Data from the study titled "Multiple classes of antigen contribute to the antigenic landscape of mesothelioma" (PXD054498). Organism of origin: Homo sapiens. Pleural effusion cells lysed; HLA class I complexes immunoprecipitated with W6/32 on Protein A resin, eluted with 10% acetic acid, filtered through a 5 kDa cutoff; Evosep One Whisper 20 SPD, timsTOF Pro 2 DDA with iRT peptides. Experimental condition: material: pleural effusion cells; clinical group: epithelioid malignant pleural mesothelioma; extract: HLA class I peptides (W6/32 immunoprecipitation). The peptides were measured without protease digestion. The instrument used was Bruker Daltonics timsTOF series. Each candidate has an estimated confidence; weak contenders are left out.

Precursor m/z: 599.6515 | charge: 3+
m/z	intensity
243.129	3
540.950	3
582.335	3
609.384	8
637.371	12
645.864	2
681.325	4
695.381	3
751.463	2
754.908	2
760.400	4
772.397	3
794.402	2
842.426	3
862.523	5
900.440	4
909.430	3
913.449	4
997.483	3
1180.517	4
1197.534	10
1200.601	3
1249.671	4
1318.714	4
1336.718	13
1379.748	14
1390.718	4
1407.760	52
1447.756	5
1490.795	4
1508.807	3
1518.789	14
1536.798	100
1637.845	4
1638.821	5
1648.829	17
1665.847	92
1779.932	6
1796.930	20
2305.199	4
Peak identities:
- 772.397: y15^2+
- 637.371: b6
- 862.523: b8 +PK
- 1249.671: b12
- 1336.718: b13 +S
- 1407.760: b14 +A
- 1536.798: b15 +E
- 1665.847: b16 +E
- 243.129: y2-H2O
- 1318.714: b13-H2O
- 1390.718: b14-NH3
- 695.381: b14-H2O^2+
- 1518.789: b15-H2O
- 760.400: b15-NH3^2+
- 1648.829: b16-NH3
- 609.384: a6
- 1379.748: a14
- 1508.807: a15
- 1637.845: a16
- 1796.930: p
Top hit: PRKPSAPKKGDSSAEEL [confident]
Elemental formula: C76H129N23O27
Calculated monoisotopic mass: 1795.9428 Da
Precursor error: -5.6 ppm
Backbone bonds with an ion: 8 of 16
Source protein: Large ribosomal subunit protein eL13 (RPL13, P26373)
Measured neutral mass: 1795.933 Da
Residues the ladder does not order: P1-R2, K3-A6, P7-K8, K9-S12